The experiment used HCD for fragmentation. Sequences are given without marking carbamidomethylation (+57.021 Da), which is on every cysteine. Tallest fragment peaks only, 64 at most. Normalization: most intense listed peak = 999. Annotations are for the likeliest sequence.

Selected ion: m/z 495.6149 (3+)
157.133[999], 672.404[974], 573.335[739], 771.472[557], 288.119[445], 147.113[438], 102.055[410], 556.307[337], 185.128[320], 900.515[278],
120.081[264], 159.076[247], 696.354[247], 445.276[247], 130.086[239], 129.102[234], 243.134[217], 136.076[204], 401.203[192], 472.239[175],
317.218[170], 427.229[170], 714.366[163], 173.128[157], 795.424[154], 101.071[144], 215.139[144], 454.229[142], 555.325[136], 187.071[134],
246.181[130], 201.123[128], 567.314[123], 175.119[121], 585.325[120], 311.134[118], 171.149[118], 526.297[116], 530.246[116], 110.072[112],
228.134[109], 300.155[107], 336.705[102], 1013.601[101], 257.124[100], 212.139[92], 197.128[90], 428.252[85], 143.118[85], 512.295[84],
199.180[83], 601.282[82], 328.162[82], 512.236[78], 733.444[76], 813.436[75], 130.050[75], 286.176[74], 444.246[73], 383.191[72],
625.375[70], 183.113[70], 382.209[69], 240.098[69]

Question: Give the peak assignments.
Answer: y1 +K = 147.11, y2 +V = 246.18, y3 +A = 317.22, y4 +Q = 445.28, y5 +Q = 573.34, y6 +V = 672.40, y6++ = 336.71, y7 +V = 771.47, y8 +E = 900.52, y9 +L = 1013.60, b2 +AL = 185.13, b3 +T = 286.18, b5 +GE = 472.24, b6 +L = 585.33, b7 +E = 714.37, b8 +V = 813.44, y1-H2O = 129.10, y1-NH3 = 130.09, y4-NH3 = 428.25, y5-NH3 = 556.31, b5-H2O = 454.23, b6-H2O = 567.31, b7-H2O = 696.35, b8-H2O = 795.42, a2 = 157.13, a5 = 444.25, internal-TG = 159.08, internal-GE = 187.07, internal-LT-H2O = 197.13, internal-LT = 215.14, internal-VQ = 228.13, internal-EL = 243.13, internal-QQ = 257.12, internal-TGE = 288.12, internal-GEL = 300.16, internal-QQA = 328.16, internal-LTGE = 401.20, internal-VQQA = 427.23, imm. Q = 101.07, imm. E = 102.06

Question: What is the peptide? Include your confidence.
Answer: ALTGELEVVQQAVK (firm, 99%)

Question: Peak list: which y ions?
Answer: y1, y2, y3, y4, y5, y6, y7, y8 and y9.

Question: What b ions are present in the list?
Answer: b2, b3, b5, b6, b7 and b8.

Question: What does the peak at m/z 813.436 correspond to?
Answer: What appears at m/z 813.436 is b8, namely the first 8 residues (ALTGELEV), charge 1+.